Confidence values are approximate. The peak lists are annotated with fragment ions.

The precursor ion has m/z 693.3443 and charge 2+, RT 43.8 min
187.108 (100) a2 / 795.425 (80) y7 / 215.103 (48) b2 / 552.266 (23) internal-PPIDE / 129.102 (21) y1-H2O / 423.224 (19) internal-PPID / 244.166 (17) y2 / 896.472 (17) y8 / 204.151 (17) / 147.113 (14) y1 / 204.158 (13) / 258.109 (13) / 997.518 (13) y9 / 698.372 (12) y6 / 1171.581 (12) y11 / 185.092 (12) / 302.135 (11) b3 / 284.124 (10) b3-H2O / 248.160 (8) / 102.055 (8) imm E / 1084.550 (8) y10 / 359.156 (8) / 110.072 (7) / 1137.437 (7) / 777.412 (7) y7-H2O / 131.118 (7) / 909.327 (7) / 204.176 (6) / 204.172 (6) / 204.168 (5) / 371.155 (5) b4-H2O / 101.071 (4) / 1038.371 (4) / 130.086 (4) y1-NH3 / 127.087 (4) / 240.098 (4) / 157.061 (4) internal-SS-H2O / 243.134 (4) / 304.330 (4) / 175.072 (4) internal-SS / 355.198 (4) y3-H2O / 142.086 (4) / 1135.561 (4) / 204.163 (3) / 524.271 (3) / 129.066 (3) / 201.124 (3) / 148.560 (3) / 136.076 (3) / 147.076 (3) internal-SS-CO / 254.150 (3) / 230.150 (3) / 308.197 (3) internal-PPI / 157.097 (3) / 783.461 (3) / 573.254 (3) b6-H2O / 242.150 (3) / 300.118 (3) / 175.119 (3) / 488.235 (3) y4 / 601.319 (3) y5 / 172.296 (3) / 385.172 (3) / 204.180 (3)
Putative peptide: DVSSTTPPIDEPK
ID confidence: 0.99
Mods: none | Precursor error: +1.3 ppm | Share of listed intensity explained: 70% | Cleavages seen: 10 of 12 | Cleavage: one end was not made by the enzyme

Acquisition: Cleavage enzyme: trypsin. These spectra were measured on Q Exactive.